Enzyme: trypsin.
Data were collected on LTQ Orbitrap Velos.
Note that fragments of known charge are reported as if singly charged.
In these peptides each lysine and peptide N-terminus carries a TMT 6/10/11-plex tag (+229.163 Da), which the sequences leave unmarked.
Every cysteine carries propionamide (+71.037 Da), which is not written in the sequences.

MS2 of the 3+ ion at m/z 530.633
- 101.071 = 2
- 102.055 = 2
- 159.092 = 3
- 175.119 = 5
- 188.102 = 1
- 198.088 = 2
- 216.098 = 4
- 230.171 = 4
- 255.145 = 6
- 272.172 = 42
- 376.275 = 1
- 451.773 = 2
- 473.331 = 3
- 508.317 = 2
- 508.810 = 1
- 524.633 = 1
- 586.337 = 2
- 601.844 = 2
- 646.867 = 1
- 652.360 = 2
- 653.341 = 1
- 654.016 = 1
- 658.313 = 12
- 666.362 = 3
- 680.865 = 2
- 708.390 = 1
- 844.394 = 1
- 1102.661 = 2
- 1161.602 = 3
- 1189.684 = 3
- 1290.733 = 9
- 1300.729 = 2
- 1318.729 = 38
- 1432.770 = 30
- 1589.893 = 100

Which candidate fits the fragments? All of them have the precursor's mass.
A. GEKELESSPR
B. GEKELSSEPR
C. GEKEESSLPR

The answer is B. Count of matched b and y ions: 7 for A, 9 for B and 6 for C.

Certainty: very strong
Peak identities:
- precursor, 1589.89
- y2, 272.17
- b8, 1318.73
- a8, 1290.73
- y2-17, 255.15
- y1, 175.12
- whole tag, 230.17
- b7, 1189.68
- b7-18(2+), 586.34
- b4(2+), 451.77
- b8-18, 1300.73
- b5(2+), 508.32
- imm. E, 102.06
- b6, 1102.66
- y9(2+), 652.36
- precursor-18(3+), 524.63
- b9(2+), 708.39